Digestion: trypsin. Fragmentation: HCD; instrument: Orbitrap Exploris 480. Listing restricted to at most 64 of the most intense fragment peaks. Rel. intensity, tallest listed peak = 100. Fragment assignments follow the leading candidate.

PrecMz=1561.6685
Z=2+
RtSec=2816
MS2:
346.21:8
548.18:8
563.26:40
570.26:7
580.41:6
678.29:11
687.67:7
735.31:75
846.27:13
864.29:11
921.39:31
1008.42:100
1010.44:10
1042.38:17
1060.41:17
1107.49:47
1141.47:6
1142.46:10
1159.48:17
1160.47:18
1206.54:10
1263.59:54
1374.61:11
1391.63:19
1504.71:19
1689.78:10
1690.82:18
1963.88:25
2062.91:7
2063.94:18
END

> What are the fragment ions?
y3 = 346.21; b5 = 548.18; y5 = 563.26; y6 = 678.29; y7 = 735.31; b9-H2O = 846.27; b9 = 864.29; y8 = 921.39; y9 = 1008.42; b11-H2O = 1042.38; b11 = 1060.41; y10 = 1107.49; b12-H2O = 1141.47; b12-NH3 = 1142.46; b12 = 1159.48; y11 = 1206.54; y12 = 1263.59; y13-NH3 = 1374.61; y13 = 1391.63; y14 = 1504.71; y16 = 1689.78; y18 = 1963.88; y19 = 2062.91

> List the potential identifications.
- DSC(cam)QGDSGGPVVC(cam)NGQLQGVVSWGDGC(cam)AQK [almost certain]

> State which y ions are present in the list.
y3, y5, y6, y7, y8, y9, y10, y11, y12, y13, y14, y16, y18 and y19.

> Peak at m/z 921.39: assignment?
m/z 921.39 = y8; the last 8 residues (WGDGCAQK), charge 1+.

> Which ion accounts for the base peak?
mz=1008.42; ion=y9; description=the last 9 residues (SWGDGCAQK), charge 1+